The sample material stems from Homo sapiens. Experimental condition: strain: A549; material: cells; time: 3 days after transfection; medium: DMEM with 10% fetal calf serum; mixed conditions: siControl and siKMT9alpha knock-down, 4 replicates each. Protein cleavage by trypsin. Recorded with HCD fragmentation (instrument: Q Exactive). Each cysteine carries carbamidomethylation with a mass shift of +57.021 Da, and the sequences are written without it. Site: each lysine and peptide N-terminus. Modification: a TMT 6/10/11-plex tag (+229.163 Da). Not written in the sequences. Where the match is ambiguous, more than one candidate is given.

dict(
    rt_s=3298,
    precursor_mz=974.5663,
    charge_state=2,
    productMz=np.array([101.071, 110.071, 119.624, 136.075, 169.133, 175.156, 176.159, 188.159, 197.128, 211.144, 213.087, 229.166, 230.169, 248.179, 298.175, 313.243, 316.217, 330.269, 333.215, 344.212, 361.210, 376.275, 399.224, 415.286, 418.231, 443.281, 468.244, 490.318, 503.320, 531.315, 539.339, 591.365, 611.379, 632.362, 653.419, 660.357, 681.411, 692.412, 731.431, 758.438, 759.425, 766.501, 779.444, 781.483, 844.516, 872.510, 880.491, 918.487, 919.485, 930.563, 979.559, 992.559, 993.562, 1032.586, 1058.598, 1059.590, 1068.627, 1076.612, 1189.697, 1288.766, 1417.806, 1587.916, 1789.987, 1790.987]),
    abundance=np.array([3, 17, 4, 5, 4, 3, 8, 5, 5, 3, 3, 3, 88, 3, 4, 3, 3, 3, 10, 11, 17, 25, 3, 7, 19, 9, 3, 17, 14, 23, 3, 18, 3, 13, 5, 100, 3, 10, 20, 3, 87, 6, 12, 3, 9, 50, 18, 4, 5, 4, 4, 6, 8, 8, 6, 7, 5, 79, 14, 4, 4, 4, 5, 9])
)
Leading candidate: MGLEVIPVTSTTNK
Confidence: 99%
Monoisotopic mass: 1947.1116 Da; Mass error: +3.3 ppm; Share of listed intensity explained: 81%; Bond coverage: 13 of 13; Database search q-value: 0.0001; Order taken from the database: none
Interpreted peaks: y1 (376.275), y2 (490.318), y3 (591.365), y4 (692.412), y5 (779.444), y6 (880.491), y7 (979.559), y8 (1076.612), y9 (1189.697), y10 (1288.766), y11 (1417.806), y13 (1587.916), b1 (361.210), b2 (418.231), b3 (531.315), b4 (660.357), b5 (759.425), b6 (872.510), b8 (1068.627), y8-H2O (1058.598), y8-NH3 (1059.590), a1 (333.215), a3 (503.320), a4 (632.362), a5 (731.431), a6 (844.516), int. PV-CO (169.133), int. PV (197.128), int. IP (211.144), int. PVT (298.175), int. GLEV (399.224), tag ion (230.169)
Looks chimeric with: NVPILYTASQACLQHPDVAAYK/3 at m/z 973.19, with b2 (443.281), y2 (539.339), b4 (653.419), y4 (681.411), b5 (766.501), y7 (992.559)